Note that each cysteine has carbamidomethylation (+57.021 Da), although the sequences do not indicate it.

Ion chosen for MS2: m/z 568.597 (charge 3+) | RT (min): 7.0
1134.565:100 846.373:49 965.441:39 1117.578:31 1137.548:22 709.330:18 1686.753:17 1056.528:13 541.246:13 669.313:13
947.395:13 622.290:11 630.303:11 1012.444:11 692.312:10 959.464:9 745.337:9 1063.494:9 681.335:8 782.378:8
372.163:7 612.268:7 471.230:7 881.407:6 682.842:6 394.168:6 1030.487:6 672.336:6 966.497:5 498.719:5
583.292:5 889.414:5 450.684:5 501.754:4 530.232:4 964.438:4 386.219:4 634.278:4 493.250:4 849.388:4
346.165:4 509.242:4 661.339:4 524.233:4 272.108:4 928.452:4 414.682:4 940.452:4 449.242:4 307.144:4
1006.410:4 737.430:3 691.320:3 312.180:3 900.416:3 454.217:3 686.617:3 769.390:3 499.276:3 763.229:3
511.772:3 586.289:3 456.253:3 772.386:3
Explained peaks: 312.180 [y2] | 541.246 [y5] | 669.313 [y7] | 493.250 [b4] | 622.290 [b5] | 709.330 [b6] | 454.217 [b8^2+] | 964.438 [b9] | 691.320 [b6-H2O] | 692.312 [b6-NH3] | 346.165 [b6-H2O^2+] | 889.414 [b8-H2O] | 509.242 [b10-H2O^2+] | 630.303 [b14-H2O^2+] | 681.335 [a6]
Match: HQQVESPTGAGAGGDHR - good
PTMs: none
Molecular formula: C68H106N26O26
Explained intensity: 19%
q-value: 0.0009
Source protein: Fibronectin type III domain-containing protein 1 (FNDC1, Q4ZHG4)
Residues: 1110-1126
Species: Homo sapiens

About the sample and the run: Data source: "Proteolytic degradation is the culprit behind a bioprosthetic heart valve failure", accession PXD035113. The sample was sourced from Homo sapiens. The proteins underwent trypsin digestion. Mass spectrometer: maXis.